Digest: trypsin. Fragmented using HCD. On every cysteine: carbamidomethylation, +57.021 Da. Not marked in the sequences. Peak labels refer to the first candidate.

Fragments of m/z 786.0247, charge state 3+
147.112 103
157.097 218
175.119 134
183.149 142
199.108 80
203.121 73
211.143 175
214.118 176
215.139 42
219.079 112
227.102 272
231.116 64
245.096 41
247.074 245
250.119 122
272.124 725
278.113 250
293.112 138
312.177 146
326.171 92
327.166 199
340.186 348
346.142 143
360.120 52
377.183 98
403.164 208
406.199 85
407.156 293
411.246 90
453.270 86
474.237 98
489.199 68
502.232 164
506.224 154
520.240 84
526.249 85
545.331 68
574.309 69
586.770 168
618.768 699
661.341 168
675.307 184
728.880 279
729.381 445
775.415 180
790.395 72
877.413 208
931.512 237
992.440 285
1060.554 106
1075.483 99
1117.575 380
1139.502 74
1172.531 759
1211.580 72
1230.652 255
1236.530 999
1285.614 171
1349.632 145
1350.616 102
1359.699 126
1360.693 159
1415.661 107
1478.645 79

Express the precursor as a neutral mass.
2355.052 Da = 3 × (m/z − 1.00728).

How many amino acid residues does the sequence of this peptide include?
20 residues.

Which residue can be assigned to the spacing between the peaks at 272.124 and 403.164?
Delta = 131.040; match: methionine (M) (residue mass 131.040).

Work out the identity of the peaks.
175.119 y1 +R | 312.177 y2 +H | 411.246 y3 +V | 574.309 y4 +Y | 661.341 y5 +S | 877.413 y7 +SE | 992.440 y8 +D | 1236.530 y10 +PM(+15.99) | 618.768 y10^2 | 675.307 y11^2 +L | 1478.645 y12 +E | 157.097 b2 +GV | 272.124 b3 +D | 403.164 b4 +M | 502.232 b5 +V | 1075.483 y9-64 | 1172.531 y10-64 | 586.770 y10-64^2 | 1285.614 y11-64 | 474.237 a5 | 346.142 int(VDM) | 360.120 int(PM(+15.99)D) | 377.183 int(VNY) | 406.199 int(YEL) | 407.156 int(NYE) | 506.224 int(VNYE) | 520.240 int(NYEL)

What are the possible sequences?
GVDMVVNYELPM(+15.99)DSESYVHR
Confidence: 99%
Not ruled out: -
Likely interfering peptide: LPELGEGVTEGELVK/2 at m/z 785.42, with 147.112 y1 | 211.143 b2 | 340.186 b3 | 453.270 b4 | 545.331 y5 | 775.415 y7 | 931.512 y9 | 1060.554 y10 | 1117.575 y11 | 1211.580 b12 | 1230.652 y12 | 1359.699 y13